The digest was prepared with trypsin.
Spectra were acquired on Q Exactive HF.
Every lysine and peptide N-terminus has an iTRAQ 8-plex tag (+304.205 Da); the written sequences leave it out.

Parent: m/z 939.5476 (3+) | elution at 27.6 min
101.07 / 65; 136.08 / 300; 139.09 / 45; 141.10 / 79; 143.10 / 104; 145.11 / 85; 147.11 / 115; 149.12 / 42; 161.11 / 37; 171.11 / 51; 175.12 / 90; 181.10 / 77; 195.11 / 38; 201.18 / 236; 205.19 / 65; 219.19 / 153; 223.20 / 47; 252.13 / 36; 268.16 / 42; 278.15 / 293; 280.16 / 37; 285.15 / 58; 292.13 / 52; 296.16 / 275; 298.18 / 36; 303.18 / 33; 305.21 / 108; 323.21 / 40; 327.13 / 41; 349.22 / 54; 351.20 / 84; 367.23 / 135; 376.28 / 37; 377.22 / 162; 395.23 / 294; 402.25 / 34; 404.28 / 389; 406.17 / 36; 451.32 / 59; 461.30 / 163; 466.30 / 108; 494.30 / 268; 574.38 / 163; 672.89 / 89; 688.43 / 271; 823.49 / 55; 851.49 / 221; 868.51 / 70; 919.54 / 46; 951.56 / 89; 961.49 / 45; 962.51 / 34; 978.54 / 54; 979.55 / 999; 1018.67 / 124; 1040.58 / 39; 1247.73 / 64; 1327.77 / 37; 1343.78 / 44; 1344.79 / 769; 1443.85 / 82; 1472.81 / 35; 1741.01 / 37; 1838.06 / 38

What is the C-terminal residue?
It is arginine (R).

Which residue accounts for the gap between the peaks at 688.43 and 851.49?
Peak-to-peak difference 163.06; matches tyrosine (Y), residue mass 163.06.

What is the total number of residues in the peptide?
21 amino acid residues.

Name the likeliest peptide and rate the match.
VGINYQPPTVVPGGDLAKVQR (firm, 99%)

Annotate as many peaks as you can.
101.07 = immonium Q; 136.08 = immonium Y; 171.11 = int GI; 175.12 = y1; 195.11 = int PP; 278.15 = int PPT-H2O; 280.16 = int PTV-H2O; 285.15 = int GIN; 292.13 = int YQ; 296.16 = int PPT; 298.18 = int PTV; 303.18 = y2; 305.21 = intact tag; 327.13 = int PGGD; 376.28 = a1; 395.23 = int PPTV; 402.25 = y3; 404.28 = b1; 406.17 = int NYQ; 461.30 = b2; 494.30 = int PPTVV; 574.38 = b3; 672.89 = y10²⁺; 688.43 = b4; 851.49 = b5; 919.54 = y15²⁺; 951.56 = a6; 962.51 = b6-NH3; 979.55 = b6; 1018.67 = y6; 1247.73 = y9; 1327.77 = y10-NH3; 1344.79 = y10; 1443.85 = y11; 1741.01 = y14; 1838.06 = y15

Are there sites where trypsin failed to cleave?
It contains 1, located after K18.

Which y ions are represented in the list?
y1, y2, y3, y6, y9, y10, y11, y14 and y15.

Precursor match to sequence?
The error is +1.4 ppm, given a calculated m/z of 939.5463.

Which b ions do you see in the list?
b1, b2, b3, b4, b5 and b6.